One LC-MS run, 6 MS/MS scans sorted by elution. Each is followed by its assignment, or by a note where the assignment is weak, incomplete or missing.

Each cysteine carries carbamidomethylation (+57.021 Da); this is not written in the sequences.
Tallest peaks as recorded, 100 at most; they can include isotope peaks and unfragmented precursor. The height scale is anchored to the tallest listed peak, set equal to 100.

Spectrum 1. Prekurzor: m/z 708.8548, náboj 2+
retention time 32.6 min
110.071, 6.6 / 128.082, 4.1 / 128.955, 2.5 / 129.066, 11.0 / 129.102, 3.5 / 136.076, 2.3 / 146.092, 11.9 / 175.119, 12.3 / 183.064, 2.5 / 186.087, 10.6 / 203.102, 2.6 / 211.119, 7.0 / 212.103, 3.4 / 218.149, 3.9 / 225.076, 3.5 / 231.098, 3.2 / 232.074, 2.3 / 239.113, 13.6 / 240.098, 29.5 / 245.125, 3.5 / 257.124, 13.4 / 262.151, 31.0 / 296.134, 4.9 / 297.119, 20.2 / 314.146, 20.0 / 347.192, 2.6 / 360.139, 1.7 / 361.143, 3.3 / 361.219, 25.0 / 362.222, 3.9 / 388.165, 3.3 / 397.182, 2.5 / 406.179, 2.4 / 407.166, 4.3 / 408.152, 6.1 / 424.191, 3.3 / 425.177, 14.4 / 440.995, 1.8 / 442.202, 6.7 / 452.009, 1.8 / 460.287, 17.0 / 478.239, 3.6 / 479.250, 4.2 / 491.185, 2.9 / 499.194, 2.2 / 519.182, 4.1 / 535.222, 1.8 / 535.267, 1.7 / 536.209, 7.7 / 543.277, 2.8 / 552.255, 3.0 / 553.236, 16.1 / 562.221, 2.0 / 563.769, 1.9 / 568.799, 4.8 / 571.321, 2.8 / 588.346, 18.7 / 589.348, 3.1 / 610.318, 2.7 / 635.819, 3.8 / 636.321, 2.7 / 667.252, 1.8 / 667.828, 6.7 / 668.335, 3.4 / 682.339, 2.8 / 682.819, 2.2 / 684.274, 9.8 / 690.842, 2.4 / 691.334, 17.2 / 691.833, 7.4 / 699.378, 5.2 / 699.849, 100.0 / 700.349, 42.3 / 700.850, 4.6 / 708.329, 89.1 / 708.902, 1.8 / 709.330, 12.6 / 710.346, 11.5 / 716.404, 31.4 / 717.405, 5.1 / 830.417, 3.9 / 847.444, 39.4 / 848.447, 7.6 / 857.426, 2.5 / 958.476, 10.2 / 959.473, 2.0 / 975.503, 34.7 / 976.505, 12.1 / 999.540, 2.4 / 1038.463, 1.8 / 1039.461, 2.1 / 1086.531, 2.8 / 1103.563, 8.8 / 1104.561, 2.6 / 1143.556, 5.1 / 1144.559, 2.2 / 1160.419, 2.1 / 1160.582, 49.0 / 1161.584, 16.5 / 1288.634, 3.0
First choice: QQGQQMQQVVSR
How sure: firm
Next best: none in contention
Cleavages seen: 11 of 11
Termini: one end was not made by the enzyme
Fragment matches: parent-H2O++ = 699.849 | y10 = 1160.582 | parent-H2O++ isotope = 700.349 | y7 = 847.444 | y8 = 975.503 | y6 = 716.404 | y2 = 262.151 | b2-NH3 = 240.098 | y3 = 361.219 | b3-NH3 = 297.119 | b3 = 314.146 | y5 = 588.346 | y4 = 460.287 | y10 isotope = 1161.584 | b5-NH3 = 553.236 | b4-NH3 = 425.177 | b2-H2O = 239.113 | b2 = 257.124 | y1 = 175.119 | y8 isotope = 976.505 | int. QG = 186.087 | y8-NH3 = 958.476 | b6-NH3 = 684.274 | y9 = 1103.563 | y7 isotope = 848.447 | b4 = 442.202 | y6-NH3 = 699.378 | y10-NH3 = 1143.556 | y6 isotope = 717.405 | b3-H2O = 296.134 | parent-H2O++ 2nd isotope = 700.850 | y8-H2O++ = 479.250 | y7-NH3 = 830.417 | y3 isotope = 362.222 | y11-H2O++ = 635.819 | y2-NH3 = 245.125 | int. QQM = 388.165 | b4-H2O = 424.191 | y5 isotope = 589.348 | b5-H2O = 552.255 | y11 = 1288.634 | y5-NH3 = 571.321 | y9-NH3 = 1086.531 | y9-H2O++ = 543.277 | y11-H2O++ isotope = 636.321 | y9 isotope = 1104.561 | y10-NH3 isotope = 1144.559 | b9-NH3 = 1039.461 | y8-NH3 isotope = 959.473

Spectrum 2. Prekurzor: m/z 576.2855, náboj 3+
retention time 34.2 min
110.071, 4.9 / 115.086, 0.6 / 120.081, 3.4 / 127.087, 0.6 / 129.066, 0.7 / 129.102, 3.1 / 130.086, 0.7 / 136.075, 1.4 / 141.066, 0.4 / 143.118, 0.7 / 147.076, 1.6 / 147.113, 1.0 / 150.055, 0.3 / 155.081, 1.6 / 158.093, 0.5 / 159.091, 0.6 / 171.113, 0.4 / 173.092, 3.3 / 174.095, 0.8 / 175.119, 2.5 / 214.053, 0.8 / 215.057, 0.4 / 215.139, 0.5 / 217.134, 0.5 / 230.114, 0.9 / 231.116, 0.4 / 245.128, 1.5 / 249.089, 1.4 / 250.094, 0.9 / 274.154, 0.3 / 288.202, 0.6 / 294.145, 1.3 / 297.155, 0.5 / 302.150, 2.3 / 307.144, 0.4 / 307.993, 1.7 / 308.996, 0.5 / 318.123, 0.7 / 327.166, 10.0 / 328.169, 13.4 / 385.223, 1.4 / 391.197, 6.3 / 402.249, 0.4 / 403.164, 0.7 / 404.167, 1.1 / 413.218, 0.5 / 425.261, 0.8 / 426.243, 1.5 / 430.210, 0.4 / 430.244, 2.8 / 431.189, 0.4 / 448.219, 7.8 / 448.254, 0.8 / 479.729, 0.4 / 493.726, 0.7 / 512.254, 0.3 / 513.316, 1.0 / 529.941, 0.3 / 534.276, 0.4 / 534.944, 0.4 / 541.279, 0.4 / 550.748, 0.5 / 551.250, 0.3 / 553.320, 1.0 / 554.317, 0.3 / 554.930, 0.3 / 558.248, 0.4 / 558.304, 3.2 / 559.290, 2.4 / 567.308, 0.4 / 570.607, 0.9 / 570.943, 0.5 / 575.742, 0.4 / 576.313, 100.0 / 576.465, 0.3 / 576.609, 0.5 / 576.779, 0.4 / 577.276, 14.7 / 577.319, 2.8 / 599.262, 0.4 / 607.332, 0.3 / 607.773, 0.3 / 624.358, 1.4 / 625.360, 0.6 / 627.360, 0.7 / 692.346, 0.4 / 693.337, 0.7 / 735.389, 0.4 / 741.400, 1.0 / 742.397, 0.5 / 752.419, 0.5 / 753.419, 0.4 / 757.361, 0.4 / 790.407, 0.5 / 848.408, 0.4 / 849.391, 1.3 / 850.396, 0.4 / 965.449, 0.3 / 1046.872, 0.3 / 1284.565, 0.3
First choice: RVEYWDHNNPQIR
How sure: firm
Next best: none in contention
Cleavages seen: 7 of 12
Termini: one end was not made by the enzyme
Fragment matches: imm(H) = 110.071 | b2-NH3++ = 120.081 | y1 = 175.119 | imm(Y) = 136.075 | b3 = 385.223 | b6 = 849.391 | y4 = 513.316 | y6 = 741.400 | parent-NH3+++ = 570.607 | b7++ = 493.726 | y5 = 627.360 | imm(W) = 159.091 | y2 = 288.202 | parent-NH3+++ isotope = 570.943 | y6 isotope = 742.397 | y1-NH3 = 158.093 | b8++ = 550.748 | b6 isotope = 850.396 | b9-NH3++ = 599.262 | b9++ = 607.773 | b8++ isotope = 551.250

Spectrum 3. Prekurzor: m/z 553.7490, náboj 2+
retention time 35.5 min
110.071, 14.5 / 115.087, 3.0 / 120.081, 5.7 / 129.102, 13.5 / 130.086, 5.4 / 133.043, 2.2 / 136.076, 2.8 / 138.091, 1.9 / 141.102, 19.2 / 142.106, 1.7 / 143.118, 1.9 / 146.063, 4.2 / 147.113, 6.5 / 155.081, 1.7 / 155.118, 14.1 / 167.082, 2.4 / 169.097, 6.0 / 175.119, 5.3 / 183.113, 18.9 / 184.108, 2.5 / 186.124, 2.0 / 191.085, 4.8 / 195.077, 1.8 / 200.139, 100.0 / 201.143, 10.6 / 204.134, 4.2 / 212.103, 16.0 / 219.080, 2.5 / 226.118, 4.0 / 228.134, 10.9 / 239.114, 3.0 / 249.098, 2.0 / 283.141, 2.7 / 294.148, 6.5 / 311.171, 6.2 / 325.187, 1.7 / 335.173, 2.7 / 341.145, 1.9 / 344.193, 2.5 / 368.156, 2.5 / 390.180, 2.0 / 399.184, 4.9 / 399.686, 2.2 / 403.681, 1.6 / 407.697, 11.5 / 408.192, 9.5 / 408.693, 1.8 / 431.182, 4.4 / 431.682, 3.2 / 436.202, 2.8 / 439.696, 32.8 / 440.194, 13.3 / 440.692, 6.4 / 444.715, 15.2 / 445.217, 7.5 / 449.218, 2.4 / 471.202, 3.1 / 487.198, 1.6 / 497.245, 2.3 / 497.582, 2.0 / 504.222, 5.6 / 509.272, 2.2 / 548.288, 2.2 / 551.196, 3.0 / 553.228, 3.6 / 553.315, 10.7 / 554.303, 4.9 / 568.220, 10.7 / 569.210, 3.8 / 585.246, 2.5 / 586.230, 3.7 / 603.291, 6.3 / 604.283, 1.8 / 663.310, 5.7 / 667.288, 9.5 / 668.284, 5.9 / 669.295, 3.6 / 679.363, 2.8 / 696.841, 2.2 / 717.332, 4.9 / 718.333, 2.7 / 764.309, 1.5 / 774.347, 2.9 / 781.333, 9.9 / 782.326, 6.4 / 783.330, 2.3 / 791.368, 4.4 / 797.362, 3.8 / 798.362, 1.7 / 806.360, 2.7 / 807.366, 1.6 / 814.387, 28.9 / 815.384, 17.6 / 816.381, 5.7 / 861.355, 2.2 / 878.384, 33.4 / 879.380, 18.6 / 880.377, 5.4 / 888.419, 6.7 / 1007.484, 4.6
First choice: MSPQDVNMGK
How sure: good
Next best: none in contention
Cleavages seen: 8 of 9
Termini: one end was not made by the enzyme
Fragment matches: y8++ = 444.715 | y1-H2O = 129.102 | y8++ isotope = 445.217 | y8 = 888.419 | y1 = 147.113 | y6 = 663.310 | y1-NH3 = 130.086 | a2 = 191.085 | y7 = 791.368 | y2 = 204.134 | y7-NH3 = 774.347 | y8-NH3++ = 436.202 | y3 = 335.173 | b2 = 219.080 | y4 = 449.218 | y5 = 548.288 | y2-H2O = 186.124

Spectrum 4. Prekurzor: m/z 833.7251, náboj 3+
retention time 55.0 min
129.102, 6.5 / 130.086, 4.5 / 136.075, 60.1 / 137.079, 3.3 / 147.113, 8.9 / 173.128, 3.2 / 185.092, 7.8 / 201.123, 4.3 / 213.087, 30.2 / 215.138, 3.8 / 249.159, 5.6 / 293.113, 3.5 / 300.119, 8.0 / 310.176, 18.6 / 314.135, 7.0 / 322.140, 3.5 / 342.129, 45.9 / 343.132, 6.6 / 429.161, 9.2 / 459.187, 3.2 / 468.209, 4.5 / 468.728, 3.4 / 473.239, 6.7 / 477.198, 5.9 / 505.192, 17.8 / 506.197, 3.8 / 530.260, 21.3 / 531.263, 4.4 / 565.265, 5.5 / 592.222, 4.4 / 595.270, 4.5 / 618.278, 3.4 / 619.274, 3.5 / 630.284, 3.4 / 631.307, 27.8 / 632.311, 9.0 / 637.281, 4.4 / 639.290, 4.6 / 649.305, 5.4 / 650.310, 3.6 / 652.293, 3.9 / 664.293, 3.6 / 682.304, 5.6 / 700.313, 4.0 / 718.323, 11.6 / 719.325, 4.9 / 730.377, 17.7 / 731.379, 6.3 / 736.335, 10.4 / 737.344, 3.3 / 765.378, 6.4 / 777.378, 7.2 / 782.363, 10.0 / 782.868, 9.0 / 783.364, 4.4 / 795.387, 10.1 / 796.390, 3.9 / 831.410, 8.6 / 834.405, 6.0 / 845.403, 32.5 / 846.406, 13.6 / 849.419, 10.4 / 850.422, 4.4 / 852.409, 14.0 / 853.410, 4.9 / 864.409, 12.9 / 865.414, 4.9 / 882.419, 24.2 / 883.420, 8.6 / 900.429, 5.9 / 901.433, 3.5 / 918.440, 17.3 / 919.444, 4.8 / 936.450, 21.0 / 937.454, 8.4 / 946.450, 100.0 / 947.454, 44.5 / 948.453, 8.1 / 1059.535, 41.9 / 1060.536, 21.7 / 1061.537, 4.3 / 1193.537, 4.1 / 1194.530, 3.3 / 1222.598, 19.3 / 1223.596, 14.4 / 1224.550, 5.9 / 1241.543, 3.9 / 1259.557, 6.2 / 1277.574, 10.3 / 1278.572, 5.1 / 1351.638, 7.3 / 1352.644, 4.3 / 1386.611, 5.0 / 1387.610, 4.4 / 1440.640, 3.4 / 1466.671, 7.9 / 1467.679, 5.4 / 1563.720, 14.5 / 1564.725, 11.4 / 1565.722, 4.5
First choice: K(hex)SDGVSLSPDEYITDVTGYYK
How sure: tentative
Next best: none in contention
Fragment matches: y8 = 946.450 | imm(Y) = 136.075 | int. PDE = 342.129 | y8 isotope = 947.454 | y9 = 1059.535 | y7 = 845.403 | int. PD = 213.087 | y5 = 631.307 | y15++ = 882.419 | y9 isotope = 1060.536 | y4 = 530.260 | b8 = 936.450 | y10 = 1222.598 | y2 = 310.176 | int. PDEY = 505.192 | y6 = 730.377 | b8-H2O = 918.440 | y13 = 1563.720 | y10 isotope = 1223.596 | y7 isotope = 846.406 | b6-H2O = 718.323 | y13 isotope = 1564.725 | b7 = 849.419 | b6 = 736.335 | b11 = 1277.574 | y13++ = 782.363 | int. SPDE = 429.161 | y5 isotope = 632.311 | y13++ isotope = 782.868 | y1 = 147.113 | b7-H2O = 831.410 | b8 isotope = 937.454 | y8 2nd isotope = 948.453 | int. SPD = 300.119 | y12 = 1466.671 | int. SP = 185.092 | y11 = 1351.638 | y3 = 473.239 | int. PDE isotope = 343.132 | y1-H2O = 129.102 | y6 isotope = 731.379 | b11-H2O = 1259.557 | y12 isotope = 1467.679 | b5 = 649.305 | b11 isotope = 1278.572 | int. PDEYIT = 719.325 | b8-H2O isotope = 919.444 | b11++ = 639.290 | y1-NH3 = 130.086 | y13 2nd isotope = 1565.722 | y4 isotope = 531.263 | y13++ 2nd isotope = 783.364 | b7 isotope = 850.422 | y11 isotope = 1352.644 | y9 2nd isotope = 1061.537 | int. SL = 201.123 | int. PDEY isotope = 506.197 | int. IT = 215.138 | b5 isotope = 650.310 | int. TGY = 322.140 | int. EY = 293.113 | int. PDEYI = 618.278 | b8++ = 468.728 | b12 = 1440.640 | b11-H2O++ = 630.284 | imm(Y) isotope = 137.079 | b6 isotope = 737.344 | int. SL-CO = 173.128

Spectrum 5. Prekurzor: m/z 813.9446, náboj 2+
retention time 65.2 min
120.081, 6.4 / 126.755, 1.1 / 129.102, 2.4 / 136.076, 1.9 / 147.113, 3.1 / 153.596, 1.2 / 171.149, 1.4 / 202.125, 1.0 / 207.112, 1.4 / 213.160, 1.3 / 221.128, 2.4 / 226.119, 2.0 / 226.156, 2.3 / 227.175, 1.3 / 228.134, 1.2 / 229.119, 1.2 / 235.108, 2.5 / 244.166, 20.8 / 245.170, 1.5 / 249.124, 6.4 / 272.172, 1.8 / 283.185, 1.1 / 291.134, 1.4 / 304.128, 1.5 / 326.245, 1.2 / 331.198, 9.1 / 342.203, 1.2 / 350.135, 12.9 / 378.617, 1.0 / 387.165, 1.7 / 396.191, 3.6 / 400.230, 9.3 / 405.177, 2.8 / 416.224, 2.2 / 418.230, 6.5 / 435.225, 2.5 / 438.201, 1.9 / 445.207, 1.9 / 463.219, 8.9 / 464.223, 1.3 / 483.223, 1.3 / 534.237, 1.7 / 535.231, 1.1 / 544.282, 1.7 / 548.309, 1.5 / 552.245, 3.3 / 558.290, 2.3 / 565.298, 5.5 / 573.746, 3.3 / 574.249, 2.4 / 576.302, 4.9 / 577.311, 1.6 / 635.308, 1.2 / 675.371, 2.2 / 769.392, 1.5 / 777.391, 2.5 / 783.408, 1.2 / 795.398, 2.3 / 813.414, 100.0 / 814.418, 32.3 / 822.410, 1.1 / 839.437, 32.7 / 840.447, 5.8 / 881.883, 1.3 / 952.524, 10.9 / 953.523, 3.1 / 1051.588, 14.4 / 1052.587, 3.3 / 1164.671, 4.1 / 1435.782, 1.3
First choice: SFDLIVLPGGLN(deam)GAPR
How sure: good
Next best: none in contention
Cleavages seen: 8 of 15
Fragment matches: y9 = 839.437 | y11 = 1051.588 | b3 = 350.135 | y10 = 952.524 | y4 = 400.230 | b4 = 463.219 | imm(F) = 120.081 | y9 isotope = 840.447 | b5 = 576.302 | y12 = 1164.671 | y11 isotope = 1052.587 | y10 isotope = 953.523 | b2 = 235.108 | a4 = 435.225 | b5-H2O = 558.290 | b6 = 675.371 | int. GAP = 226.119 | b4-H2O = 445.207 | y2 = 272.172 | b5 isotope = 577.311 | a5 = 548.309 | a2 = 207.112 | b4 isotope = 464.223 | int. IV = 213.160 | int. LI = 227.175 | int. DLI = 342.203 | int. DL = 229.119 | int. GGL = 228.134 | int. LIV = 326.245 | y9-NH3 = 822.410

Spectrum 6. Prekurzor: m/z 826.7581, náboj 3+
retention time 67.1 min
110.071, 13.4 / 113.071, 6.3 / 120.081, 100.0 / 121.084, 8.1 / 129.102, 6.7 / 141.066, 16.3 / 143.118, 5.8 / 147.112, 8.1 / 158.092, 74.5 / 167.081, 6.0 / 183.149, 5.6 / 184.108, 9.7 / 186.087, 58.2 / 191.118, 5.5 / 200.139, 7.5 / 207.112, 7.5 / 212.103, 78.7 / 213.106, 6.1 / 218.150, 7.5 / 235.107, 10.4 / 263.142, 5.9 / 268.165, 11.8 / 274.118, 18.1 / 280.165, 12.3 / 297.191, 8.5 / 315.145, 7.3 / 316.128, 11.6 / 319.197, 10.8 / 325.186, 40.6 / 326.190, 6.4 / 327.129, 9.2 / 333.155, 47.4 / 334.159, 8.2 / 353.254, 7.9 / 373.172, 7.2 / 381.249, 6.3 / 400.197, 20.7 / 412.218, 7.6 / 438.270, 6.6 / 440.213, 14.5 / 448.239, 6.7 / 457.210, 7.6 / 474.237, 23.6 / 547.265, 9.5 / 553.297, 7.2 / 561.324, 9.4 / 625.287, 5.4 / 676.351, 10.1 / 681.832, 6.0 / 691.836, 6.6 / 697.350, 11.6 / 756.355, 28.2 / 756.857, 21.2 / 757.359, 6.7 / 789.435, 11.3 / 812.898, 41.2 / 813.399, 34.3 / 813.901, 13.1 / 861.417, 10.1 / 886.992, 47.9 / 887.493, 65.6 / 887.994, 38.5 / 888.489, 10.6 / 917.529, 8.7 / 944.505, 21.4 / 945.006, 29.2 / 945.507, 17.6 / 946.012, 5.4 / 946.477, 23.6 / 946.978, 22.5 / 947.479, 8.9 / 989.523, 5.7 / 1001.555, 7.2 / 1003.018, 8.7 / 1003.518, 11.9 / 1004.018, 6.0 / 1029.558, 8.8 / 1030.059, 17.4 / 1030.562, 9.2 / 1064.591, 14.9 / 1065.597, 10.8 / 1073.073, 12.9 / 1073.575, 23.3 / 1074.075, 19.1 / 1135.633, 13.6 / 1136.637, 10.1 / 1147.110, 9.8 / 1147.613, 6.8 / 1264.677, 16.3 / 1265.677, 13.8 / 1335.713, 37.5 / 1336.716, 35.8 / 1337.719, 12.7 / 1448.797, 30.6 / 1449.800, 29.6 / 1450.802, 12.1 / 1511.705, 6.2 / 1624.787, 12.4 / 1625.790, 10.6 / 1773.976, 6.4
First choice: NAFSGIDPNIIAEAFKIDIETAK selected as M+1
How sure: fair
Next best: NAFSGIDPN(deam)IIAEAFKIDIETAK - speculative
Fragment matches (first sequence): imm(F) = 120.081 | int. PN = 212.103 | a2 = 158.092 | y16++ isotope = 887.493 | b2 = 186.087 | y16++ = 886.992 | b3 = 333.155 | int. PNI = 325.186 | y16++ 2nd isotope = 887.994 | y12 = 1335.713 | y12 isotope = 1336.716 | y13 = 1448.797 | y13 isotope = 1449.800 | y17++ isotope = 945.006 | y20++ isotope = 1073.575 | y17++ = 944.505 | y20++ 2nd isotope = 1074.075 | y17++ 2nd isotope = 945.507 | y19++ isotope = 1030.059 | y11 = 1264.677 | y9 = 1064.591 | int. IDPN = 440.213 | y11 isotope = 1265.677 | y10 = 1135.633 | y20++ = 1073.073 | y12 2nd isotope = 1337.719 | y13 2nd isotope = 1450.802 | b3-NH3 = 316.128 | y7 = 789.435 | y3 = 319.197 | y9 isotope = 1065.597 | y16++ 3rd isotope = 888.489 | int. FS = 235.107 | y10 isotope = 1136.637 | y6 = 676.351 | int. PN-CO = 184.108 | y5 = 561.324 | y19++ 2nd isotope = 1030.562 | int. DPN = 327.129 | y19++ = 1029.558 | y8 = 917.529 | b3 isotope = 334.159 | imm(F) isotope = 121.084 | y1 = 147.112 | y2-H2O = 200.139 | y2 = 218.150 | int. FS-CO = 207.112 | b3-H2O = 315.145 | int. SGID = 373.172 | y4 = 448.239 | y1-H2O = 129.102 | int. PNII = 438.270 | int. PNI isotope = 326.190 | int. PN isotope = 213.106 | y17++ 3rd isotope = 946.012

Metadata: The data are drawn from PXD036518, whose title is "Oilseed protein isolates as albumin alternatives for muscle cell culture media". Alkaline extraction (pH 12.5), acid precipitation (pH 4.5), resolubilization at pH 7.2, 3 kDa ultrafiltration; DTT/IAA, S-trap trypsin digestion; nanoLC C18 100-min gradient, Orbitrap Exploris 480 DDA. Enzyme used for proteolysis: trypsin. Peptides were fragmented with HCD and the spectra were recorded on Orbitrap Exploris 480.